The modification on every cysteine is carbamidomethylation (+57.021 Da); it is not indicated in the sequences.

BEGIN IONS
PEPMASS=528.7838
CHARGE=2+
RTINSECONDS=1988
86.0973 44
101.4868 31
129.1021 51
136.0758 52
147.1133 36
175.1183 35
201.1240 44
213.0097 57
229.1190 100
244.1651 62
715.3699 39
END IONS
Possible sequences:
* VEITGPTDPK 90%
Mods: none; Molecular formula: C46H77N11O17; Precursor mass error: +3.0 ppm; Cleavages seen: 4 of 9; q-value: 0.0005; Precursor neutral mass: 1055.553 Da; Order not shown by the fragments: V1-E2, T4-D8
Peaks accounted for:
86.0973 → imm. L/I
129.1021 → y1-H2O
147.1133 → y1
201.1240 → a2
229.1190 → b2
244.1651 → y2
715.3699 → y7

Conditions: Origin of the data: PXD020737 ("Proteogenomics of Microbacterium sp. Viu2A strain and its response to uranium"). Material from Microbacterium sp. was analysed. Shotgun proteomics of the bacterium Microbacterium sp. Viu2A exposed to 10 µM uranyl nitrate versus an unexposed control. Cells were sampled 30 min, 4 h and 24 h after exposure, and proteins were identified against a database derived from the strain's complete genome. Experimental condition: strain: Viu2A. The digestion used trypsin. Measurements were performed with Q Exactive HF as the instrument.